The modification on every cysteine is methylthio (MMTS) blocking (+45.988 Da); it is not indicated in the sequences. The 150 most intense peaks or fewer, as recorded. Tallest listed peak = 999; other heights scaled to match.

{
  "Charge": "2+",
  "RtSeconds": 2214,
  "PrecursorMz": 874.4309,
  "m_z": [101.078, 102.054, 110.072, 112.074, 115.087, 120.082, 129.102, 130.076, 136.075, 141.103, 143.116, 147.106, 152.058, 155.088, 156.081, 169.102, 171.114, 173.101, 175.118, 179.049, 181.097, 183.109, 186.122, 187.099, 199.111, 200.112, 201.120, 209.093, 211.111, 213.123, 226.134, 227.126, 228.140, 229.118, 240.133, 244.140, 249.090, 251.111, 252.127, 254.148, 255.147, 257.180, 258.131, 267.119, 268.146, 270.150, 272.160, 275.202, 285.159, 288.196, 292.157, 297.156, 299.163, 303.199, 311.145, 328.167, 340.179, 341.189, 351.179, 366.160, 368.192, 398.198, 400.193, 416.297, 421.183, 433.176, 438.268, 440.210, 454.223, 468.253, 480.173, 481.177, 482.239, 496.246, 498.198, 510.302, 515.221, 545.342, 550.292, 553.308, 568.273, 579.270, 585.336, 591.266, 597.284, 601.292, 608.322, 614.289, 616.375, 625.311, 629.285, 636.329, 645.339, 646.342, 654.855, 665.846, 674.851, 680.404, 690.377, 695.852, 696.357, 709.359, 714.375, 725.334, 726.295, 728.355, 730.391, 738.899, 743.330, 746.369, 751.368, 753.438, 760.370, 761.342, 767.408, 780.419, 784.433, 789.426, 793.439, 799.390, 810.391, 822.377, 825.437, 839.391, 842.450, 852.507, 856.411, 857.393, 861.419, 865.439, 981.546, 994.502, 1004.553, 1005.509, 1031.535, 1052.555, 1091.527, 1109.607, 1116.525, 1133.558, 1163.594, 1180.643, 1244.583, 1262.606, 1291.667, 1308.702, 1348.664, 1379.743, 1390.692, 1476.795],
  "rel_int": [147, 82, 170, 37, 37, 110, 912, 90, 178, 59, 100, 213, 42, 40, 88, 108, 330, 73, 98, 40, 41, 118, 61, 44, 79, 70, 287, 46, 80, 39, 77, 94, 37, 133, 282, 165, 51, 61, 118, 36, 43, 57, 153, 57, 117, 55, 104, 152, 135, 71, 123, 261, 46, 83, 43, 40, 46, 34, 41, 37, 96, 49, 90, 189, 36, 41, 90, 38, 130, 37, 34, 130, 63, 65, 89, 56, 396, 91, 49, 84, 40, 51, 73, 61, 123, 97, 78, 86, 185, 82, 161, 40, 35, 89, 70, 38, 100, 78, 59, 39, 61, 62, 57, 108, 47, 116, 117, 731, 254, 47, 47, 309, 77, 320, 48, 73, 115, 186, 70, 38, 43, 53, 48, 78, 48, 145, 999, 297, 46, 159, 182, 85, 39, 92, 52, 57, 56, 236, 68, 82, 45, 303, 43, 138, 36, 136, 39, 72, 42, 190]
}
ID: EVEKEQYQEFYKK, probable
Modified residues: none; Molecular formula: C80H118N18O26; Share of listed intensity explained: 18%; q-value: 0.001; Residues the ladder does not order: E1-V2, Y7-Q8
Assignments: 275.202: y2, 438.268: y3, 585.336: y4, 714.375: y5, 1005.509: y7, 1133.558: y8, 1262.606: y9, 1390.692: y10, 695.852: y10^2+, 760.370: y11^2+, 229.118: b2, 129.102: y1-H2O, 696.357: y5-H2O, 1116.525: y8-NH3, 1244.583: y9-H2O, 751.368: y11-H2O^2+, 211.111: b2-H2O, 597.284: b5-H2O, 725.334: b6-H2O, 102.054: a1, 201.120: a2, 120.082: imm(F), 136.075: imm(Y)
Probable co-eluting peptide: VATPAQAQEVHAELRK/2 at m/z 874.48, with 171.114: b2, 272.160: b3, 416.297: y3, 616.375: y5, 753.438: y6, 981.546: y8, 1109.607: y9, 1180.643: y10, 1308.702: y11

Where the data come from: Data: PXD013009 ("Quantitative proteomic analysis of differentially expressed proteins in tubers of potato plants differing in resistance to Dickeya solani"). Origin (species): Solanum tuberosum. Recorded for this sample: material: tuber tissue. The enzyme used for digestion was trypsin. Spectra from Q Exactive.